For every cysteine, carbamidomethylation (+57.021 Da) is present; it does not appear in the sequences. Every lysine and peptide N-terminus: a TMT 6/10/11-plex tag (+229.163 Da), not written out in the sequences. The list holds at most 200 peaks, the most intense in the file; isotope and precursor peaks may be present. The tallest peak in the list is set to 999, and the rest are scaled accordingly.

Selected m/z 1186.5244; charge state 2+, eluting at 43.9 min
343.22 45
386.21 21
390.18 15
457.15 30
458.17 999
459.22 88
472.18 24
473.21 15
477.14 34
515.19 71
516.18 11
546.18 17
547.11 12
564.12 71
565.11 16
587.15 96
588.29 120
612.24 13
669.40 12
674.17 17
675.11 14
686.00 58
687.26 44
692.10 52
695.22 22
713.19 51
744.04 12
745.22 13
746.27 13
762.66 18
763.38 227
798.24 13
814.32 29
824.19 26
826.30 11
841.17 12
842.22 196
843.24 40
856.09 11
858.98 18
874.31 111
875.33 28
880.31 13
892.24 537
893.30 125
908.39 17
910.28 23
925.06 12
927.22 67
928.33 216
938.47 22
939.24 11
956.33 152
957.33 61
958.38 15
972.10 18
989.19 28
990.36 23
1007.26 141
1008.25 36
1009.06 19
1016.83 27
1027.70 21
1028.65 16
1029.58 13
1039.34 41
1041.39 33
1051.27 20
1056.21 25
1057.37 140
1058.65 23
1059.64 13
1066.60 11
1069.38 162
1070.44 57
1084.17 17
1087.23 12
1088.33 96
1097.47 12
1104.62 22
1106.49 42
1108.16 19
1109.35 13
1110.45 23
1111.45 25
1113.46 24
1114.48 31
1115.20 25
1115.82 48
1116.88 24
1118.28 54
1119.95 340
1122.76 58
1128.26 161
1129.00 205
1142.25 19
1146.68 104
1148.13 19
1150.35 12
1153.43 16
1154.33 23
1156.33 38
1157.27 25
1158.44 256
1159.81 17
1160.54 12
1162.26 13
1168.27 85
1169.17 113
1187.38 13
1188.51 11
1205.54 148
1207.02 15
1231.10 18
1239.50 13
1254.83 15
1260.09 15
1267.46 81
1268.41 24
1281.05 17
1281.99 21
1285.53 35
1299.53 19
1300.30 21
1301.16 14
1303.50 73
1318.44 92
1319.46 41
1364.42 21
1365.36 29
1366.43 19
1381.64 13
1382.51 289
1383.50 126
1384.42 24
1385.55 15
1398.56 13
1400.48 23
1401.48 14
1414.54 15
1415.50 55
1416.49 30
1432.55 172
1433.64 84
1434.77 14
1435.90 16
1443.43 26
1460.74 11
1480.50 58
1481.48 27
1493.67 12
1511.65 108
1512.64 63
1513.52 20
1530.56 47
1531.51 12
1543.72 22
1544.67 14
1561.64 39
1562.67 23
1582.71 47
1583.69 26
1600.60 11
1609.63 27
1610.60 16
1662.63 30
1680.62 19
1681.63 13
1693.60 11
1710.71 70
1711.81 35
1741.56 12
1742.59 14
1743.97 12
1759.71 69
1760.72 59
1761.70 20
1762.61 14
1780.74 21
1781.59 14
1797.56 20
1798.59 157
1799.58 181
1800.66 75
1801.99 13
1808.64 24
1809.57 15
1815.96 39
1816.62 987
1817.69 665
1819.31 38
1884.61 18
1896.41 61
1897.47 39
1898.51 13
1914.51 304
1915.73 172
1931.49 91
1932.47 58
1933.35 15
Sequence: LDGPTENIS(+79.97)EDEAQSSSQR (99%)
Mods: phosphorylation on S9
Molecular formula: C89[13C]4H152N26[15N]O43P
Monoisotopic mass: 2371.0379 Da
Bonds covered: 13 of 18
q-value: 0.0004
Protein match: La ribonucleoprotein 1B (Larp1b, F6U5V1)
Protein positions: 258-276
Order not fixed by the main ion series: P4-T5, S9-E10, S16-R19
Peak identities: b1 = 343.22; b2 = 458.17; b2 13C = 459.22; y4 = 477.14; b3 = 515.19; b3 13C = 516.18; y5 = 564.12; y5 13C = 565.11; y6 = 692.10; b5-H2O = 695.22; b5 = 713.19; y7 = 763.38; a6 = 814.32; b6-H2O = 824.19; b6 = 842.22; b6 13C = 843.24; y8-H2O = 874.31; y8-H2O 13C = 875.33; y8 = 892.24; y8 13C = 893.30; a7 = 928.33; b7 = 956.33; b7 13C = 957.33; y9-H2O = 989.19; y9 = 1007.26; y9 13C = 1008.25; a8 = 1041.39; b8 = 1069.38; b8 13C = 1070.44; y10-H2O = 1118.28; b10-H3PO4 = 1267.46; b10-H3PO4 13C = 1268.41; y12-H3PO4 = 1318.44; y12-H3PO4 13C = 1319.46; b10 = 1365.36; b10 13C = 1366.43; b11-H3PO4 = 1382.51; b11-H3PO4 13C = 1383.50; y13-H3PO4 = 1432.55; y13-H3PO4 13C = 1433.64; b11 = 1480.50; b11 13C = 1481.48; b12-H3PO4 = 1511.65; b12-H3PO4 13C = 1512.64; y13 = 1530.56; y13 13C = 1531.51; y14-H3PO4 = 1561.64; y14-H3PO4 13C = 1562.67; b13-H3PO4 = 1582.71; b13-H3PO4 13C = 1583.69; b12 = 1609.63; b12 13C = 1610.60; b14-H3PO4 = 1710.71; b14-H3PO4 13C = 1711.81; y16-H3PO4 = 1759.71; y16-H3PO4 13C = 1760.72; b15-H3PO4 = 1797.56; b14 = 1808.64; b14 13C = 1809.57; y17-H3PO4 = 1816.62; y17-H3PO4 13C = 1817.69; y17 = 1914.51

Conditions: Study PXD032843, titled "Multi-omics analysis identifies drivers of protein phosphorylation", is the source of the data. Species sampled: Mus musculus. The digestion used trypsin. The data were collected using CID fragmentation. Fragments were measured at unit resolution, so match them within 0.5 m/z.